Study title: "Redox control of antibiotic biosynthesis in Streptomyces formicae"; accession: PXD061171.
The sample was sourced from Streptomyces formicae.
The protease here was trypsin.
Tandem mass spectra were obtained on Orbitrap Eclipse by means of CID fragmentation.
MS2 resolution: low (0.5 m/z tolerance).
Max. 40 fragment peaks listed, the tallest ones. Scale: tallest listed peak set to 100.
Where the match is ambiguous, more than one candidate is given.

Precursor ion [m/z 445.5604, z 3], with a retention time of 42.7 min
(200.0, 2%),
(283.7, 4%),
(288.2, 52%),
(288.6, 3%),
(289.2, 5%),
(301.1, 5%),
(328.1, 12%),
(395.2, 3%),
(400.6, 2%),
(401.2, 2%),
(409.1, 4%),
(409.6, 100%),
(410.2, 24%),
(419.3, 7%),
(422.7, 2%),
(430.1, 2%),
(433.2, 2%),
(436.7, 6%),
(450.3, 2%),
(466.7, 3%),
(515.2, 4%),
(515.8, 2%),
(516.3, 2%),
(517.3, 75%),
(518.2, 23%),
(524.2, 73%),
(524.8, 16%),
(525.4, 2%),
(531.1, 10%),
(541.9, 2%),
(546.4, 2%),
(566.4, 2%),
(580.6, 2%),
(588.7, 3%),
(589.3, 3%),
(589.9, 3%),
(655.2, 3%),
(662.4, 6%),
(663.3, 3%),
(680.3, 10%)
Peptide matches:
* [+304.2071]-PDYHDDLR, probability 0.99
PTMs: a TMTpro tag on the N-terminus; Molecular formula: C52[13C]7H88N14[15N]2O19; Mass error: +0.5 ppm; Share of listed intensity explained: 53%; Bond coverage: 4 of 7; Source protein: Histidinol-phosphatase (KY5_5334c, A0A291QFG9); Protein positions: 2-9; Species: Streptomyces formicae
Marked peaks:
288.2	y2 +LR
655.2	y5 +HDD
328.1	y5(2+)
410.2	y6(2+) +Y
517.3	b2 +[+304.2071]-PD
680.3	b3 +Y
466.7	b5(2+) +HD
524.2	b6(2+) +D
662.4	b3-H2O
663.3	b3-H2O iso1